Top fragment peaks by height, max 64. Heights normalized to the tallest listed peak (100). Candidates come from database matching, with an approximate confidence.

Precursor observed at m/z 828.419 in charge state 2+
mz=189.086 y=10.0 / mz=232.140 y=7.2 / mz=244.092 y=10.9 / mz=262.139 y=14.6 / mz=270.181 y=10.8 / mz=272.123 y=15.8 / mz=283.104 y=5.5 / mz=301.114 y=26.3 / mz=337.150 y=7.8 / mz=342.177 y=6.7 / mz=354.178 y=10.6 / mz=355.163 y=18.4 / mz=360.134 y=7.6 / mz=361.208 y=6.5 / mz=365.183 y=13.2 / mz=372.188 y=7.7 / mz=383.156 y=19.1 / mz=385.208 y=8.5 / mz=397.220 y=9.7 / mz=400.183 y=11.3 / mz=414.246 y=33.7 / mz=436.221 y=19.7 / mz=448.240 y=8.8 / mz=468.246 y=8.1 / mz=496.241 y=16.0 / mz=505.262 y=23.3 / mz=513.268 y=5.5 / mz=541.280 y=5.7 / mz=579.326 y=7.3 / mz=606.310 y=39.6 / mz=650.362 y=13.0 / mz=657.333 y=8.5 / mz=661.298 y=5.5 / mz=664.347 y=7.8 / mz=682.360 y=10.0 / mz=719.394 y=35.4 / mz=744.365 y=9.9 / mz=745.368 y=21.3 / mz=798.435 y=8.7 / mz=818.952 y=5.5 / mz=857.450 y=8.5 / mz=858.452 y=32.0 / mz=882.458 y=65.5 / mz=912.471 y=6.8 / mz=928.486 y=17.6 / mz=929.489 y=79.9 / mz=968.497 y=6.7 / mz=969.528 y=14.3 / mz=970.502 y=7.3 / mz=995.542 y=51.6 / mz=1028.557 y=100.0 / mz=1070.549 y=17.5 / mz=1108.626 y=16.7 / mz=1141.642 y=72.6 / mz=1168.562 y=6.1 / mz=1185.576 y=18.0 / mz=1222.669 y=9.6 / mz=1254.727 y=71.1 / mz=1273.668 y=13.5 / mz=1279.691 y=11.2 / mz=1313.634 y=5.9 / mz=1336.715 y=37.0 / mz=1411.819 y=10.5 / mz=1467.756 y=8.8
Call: STMGGNLLYLTGSVDK
Assignment confidence: 99%
Modifications: none | Formula: C71H118N18O25S | Calculated mass: 1654.8236 Da | Share of listed intensity explained: 30% | Backbone bonds with an ion: 13 of 15 | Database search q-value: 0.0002 | Precursor neutral mass: 1654.823 Da
Labelled peaks:
- b2, 189.086
- y2, 262.139
- internal GGNL, 342.177
- internal MGGN, 360.134
- y3, 361.208
- y4, 448.240
- y5, 505.262
- y6, 606.310
- b7, 661.298
- y7, 719.394
- y8, 882.458
- y9, 995.542
- y10, 1108.626
- y11, 1222.669
- y12, 1279.691
- y13, 1336.715
- y14, 1467.756

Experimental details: Sample source (organism): Saccharomyces cerevisiae. Protease: trypsin. The instrument used was Orbitrap Fusion Lumos. Peaks come from MaxQuant's processed lists, in which most multiply charged fragments are given as 1+.